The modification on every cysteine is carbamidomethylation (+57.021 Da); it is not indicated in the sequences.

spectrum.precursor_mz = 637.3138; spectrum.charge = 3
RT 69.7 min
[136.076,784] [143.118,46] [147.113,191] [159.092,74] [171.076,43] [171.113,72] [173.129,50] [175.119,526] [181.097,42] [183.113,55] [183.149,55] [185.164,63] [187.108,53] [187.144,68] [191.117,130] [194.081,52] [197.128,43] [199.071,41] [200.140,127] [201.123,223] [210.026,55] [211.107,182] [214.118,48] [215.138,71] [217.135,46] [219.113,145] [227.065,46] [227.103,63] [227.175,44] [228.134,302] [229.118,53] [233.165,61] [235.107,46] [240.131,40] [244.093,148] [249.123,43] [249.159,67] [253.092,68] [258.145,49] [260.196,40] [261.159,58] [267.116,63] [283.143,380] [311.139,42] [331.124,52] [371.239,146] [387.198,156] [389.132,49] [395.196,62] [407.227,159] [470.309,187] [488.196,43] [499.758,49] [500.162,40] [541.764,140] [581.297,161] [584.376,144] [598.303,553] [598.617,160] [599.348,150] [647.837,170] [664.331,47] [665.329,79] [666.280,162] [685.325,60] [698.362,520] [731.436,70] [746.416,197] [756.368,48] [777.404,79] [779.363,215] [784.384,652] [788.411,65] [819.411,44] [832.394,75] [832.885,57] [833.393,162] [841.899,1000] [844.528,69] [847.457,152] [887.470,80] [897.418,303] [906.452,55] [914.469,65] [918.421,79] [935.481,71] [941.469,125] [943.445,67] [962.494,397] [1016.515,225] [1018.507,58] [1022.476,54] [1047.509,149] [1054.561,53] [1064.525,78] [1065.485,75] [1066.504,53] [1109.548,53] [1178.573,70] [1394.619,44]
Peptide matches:
1. VQDGDTVIFMNFRPDR (near certain)
Calculated monoisotopic mass: 1908.9152 Da; Mass error: +2.3 ppm; Bond coverage: 8 of 15; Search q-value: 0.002; Precursor neutral mass: 1908.920 Da; Residues the ladder does not order: V1-Q2, G4-D5, F9-R13, P14-D15
Explained peaks: y1 = 175.119, y3 = 387.198, y8++ = 541.764, y9++ = 598.303, y10++ = 647.837, y11++ = 698.362, y13++ = 784.384, y14++ = 841.899, b2 = 228.134, y7-NH3 = 918.421, y8-NH3 = 1065.485, y9-NH3 = 1178.573, y14-H2O++ = 832.885, y14-NH3++ = 833.393, y15-NH3++ = 897.418, b2-NH3 = 211.107, a2 = 200.140, int DGDT = 389.132
Probably co-isolated: DHGLENLIEGELRPGMK (3+, m/z 636.66): y1 = 147.113, b2 = 253.092, b6 = 666.280, b7 = 779.363, y8 = 887.470, y9 = 1016.515

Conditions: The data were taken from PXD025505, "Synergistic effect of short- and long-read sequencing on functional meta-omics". Recorded for this sample: organism: human gut metagenome; material: feces; clinical group: healthy; extract: protein fraction from sequential DNA/RNA/protein extraction, in-gel tryptic digest. The proteins had been digested by trypsin. Mass spectrometer used: Q Exactive HF.